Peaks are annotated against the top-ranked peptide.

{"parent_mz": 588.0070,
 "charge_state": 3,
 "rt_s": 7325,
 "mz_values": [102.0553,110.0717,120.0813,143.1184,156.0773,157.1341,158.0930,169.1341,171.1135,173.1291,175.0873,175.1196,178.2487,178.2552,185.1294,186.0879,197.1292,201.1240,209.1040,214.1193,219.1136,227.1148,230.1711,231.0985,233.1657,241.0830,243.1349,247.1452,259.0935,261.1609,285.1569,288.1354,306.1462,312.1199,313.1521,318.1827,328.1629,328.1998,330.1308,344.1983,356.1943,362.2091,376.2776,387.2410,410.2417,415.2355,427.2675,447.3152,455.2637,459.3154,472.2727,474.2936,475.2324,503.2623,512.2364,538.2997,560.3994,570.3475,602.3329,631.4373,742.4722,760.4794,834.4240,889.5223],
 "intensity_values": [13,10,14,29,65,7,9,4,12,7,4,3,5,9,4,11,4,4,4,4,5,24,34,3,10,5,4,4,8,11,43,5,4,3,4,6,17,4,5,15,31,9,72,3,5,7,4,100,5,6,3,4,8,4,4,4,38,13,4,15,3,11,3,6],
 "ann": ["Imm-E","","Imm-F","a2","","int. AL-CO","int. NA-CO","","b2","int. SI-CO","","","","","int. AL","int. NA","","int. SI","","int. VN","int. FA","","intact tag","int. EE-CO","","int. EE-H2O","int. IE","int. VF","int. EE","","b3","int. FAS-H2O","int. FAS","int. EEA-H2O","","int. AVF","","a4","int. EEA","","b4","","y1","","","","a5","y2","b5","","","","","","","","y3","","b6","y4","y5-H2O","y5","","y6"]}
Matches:
- AVNAVFASIEEALAK[TMT6plex], very high
Mods: a TMT 6/10/11-plex tag on K15; Precursor mass error: +6.6 ppm; Bond coverage: 11 of 14; Protein match: Histone family protein DNA-binding protein (Dhaf_0135, B8FZC1); Taxon: Desulfitobacterium hafniense; Stretches of unproven order: A1-V2, A7-I9

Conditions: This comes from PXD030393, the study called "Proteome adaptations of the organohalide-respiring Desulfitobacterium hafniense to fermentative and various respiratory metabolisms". Sample from Desulfitobacterium hafniense DCB-2. Recorded for this sample: strain: DCB-2; material: cells; extract: OFF-Gel peptide fraction; fraction: 02. Protein digestion was performed with trypsin. Fragmentation by HCD; spectra measured on Orbitrap Fusion Lumos.